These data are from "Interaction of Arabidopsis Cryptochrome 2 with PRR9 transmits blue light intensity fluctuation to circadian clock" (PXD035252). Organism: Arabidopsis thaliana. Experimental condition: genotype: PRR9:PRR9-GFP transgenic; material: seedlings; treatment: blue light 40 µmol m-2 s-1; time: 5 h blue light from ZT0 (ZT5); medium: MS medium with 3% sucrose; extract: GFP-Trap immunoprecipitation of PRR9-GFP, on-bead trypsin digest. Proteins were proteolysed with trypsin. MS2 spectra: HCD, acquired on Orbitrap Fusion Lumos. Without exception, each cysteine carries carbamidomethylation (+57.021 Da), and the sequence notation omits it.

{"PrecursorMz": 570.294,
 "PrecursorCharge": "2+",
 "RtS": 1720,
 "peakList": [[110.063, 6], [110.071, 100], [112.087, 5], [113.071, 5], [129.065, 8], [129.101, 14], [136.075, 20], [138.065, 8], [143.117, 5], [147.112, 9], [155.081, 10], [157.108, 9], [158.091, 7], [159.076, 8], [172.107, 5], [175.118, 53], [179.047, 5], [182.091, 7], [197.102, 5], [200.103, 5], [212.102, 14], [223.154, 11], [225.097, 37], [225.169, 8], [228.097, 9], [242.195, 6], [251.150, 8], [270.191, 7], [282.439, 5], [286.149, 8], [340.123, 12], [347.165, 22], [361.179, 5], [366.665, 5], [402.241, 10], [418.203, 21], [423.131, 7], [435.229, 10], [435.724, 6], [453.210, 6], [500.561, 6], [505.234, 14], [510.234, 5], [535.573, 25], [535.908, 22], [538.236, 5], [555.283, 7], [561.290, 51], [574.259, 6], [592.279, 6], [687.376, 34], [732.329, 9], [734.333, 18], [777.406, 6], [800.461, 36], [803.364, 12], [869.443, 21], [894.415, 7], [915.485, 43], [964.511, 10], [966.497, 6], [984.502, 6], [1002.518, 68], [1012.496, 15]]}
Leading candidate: HSDIGVEVQR (confident)
Bonds covered: 7 of 9
Observed mass: 1138.573 Da
Marked peaks: {"Imm-H": 110.071, "Imm-R-NH3": 112.087, "y1-H2O": 157.108, "y1-NH3": 158.091, "y1": 175.118, "a2": 197.102, "b2": 225.097, "y2-NH3": 286.149, "b3": 340.123, "y3": 402.241, "b4": 453.210, "b5": 510.234, "prec-H2O^2": 561.290, "y6": 687.376, "y7": 800.461, "y8": 915.485, "y9-H2O": 984.502, "y9": 1002.518}